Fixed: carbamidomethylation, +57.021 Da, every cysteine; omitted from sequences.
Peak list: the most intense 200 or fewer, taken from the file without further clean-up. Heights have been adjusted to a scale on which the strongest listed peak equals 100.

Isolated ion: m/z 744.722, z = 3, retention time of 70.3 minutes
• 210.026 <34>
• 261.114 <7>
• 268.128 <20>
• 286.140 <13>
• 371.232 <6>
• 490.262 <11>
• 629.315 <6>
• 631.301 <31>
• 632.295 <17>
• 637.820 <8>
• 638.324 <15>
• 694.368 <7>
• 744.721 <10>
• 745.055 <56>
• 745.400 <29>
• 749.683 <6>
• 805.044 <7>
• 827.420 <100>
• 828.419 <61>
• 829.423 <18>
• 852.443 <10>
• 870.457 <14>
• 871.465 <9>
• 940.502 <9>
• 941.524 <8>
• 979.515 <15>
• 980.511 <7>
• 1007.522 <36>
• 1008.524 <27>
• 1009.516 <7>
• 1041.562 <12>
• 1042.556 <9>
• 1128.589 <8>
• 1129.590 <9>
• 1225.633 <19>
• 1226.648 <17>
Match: GVHRVGYTHPSTLPVPCAQR
Probability: 90%
Calculated monoisotopic mass: 2231.1382 Da | Explained intensity: 64% | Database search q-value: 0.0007 | Order not fixed by the main ion series: G1-T8, P14-V15, P16-R20
Peak assignments: 268.128 internal PST-H2O, 286.140 internal PST, 631.301 y5, 637.820 b12-H2O++, 638.324 b12-NH3++, 694.368 b13-H2O++, 744.721 prec+++, 827.420 y7, 828.419 y7 isotope, 829.423 y7 2nd isotope, 852.443 b8-H2O, 870.457 b8, 871.465 b8 isotope, 940.502 y8, 1007.522 b9, 1008.524 b9 isotope, 1041.562 y9, 1128.589 y10, 1129.590 y10 isotope, 1225.633 y11

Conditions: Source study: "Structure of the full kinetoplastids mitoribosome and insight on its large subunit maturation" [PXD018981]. Organisms in this study: Leishmania tarentolae and Trypanosoma cruzi cruzi. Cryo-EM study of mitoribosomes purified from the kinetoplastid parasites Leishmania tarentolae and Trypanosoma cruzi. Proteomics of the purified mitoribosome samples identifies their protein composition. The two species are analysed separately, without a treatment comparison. Digested with trypsin. The instrument used was Q Exactive.